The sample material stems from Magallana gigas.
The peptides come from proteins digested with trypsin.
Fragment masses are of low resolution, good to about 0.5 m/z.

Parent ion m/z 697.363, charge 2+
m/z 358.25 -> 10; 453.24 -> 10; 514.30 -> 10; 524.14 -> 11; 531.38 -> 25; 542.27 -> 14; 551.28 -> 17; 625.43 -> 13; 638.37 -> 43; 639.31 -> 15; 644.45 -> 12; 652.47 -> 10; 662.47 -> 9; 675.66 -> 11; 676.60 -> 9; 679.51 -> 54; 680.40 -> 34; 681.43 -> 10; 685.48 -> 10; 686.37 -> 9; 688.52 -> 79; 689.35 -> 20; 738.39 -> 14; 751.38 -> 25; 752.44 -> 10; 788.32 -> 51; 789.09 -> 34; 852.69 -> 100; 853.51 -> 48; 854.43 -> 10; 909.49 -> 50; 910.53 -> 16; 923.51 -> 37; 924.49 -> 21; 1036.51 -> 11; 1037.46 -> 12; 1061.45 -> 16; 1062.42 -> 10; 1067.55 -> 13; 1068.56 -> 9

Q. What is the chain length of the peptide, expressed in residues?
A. It contains 13 residues.

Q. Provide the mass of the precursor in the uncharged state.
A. The neutral mass is 1392.711 Da, from (m/z − 1.00728) × 2.

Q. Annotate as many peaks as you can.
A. y_5 551.28, y_6 +S 638.37, y_7 +I 751.38, y_9 +AT 923.51, y_10 +L 1036.51, b_3 +EDI 358.25, b_5 +LA 542.27, b_4-H2O 453.24, b_6-H2O 625.43, b_7-H2O 738.39, a_5 514.30, prec-H2O(2+) 688.52, y_6 isotope 639.31, y_7 isotope 752.44, y_9 isotope 924.49

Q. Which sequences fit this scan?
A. EDILATISEAGFK 99%

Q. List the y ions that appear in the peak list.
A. y5, y6, y7, y9 and y10.